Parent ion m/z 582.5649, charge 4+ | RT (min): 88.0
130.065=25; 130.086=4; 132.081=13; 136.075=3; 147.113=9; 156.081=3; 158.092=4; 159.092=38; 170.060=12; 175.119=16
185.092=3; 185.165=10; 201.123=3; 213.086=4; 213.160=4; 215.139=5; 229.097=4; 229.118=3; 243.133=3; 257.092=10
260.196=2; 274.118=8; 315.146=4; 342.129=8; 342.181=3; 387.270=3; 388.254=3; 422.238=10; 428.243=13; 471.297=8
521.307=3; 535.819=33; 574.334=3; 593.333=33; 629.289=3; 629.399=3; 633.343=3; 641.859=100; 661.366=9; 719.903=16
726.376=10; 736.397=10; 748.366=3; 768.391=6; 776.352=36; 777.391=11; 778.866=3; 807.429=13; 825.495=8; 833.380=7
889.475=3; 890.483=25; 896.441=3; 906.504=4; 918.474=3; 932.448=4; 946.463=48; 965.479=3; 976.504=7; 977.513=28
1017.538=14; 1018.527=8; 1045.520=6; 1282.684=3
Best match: FDREIDIGVPDEVGRLEVLR
Confidence: secure
Mods: none
Formula: C102H167N29O33
Calculated mass: 2326.2281 Da
Error: +1.0 ppm
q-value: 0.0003
Observed mass: 2326.230 Da
What each peak is: 641.859: y(11) 2+; 946.463: b(8); 776.352: b(6); 593.333: y(10) 2+; 535.819: y(9) 2+; 175.119: y(1); 719.903: y(13) 2+; 1017.538: a(9); 428.243: y(11) 3+; 185.165: internal VL-CO; 471.297: y(8) 2+; 825.495: y(7)-NH3; 342.129: internal PDE; 1045.520: b(9); 215.139: internal EI-CO; 213.086: internal PD; 158.092: y(1)-NH3; 213.160: internal VL; 629.399: y(5); 201.123: internal ID-CO; 633.343: y(11)-NH3 2+; 748.366: a(6); 229.118: internal ID; 185.092: internal PD-CO; 387.270: y(3); 243.133: internal EI

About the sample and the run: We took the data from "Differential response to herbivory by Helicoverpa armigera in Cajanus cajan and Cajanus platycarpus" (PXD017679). Sample origin: Cajanus cajan. The proteins underwent trypsin digestion. MS instrument: Q Exactive HF.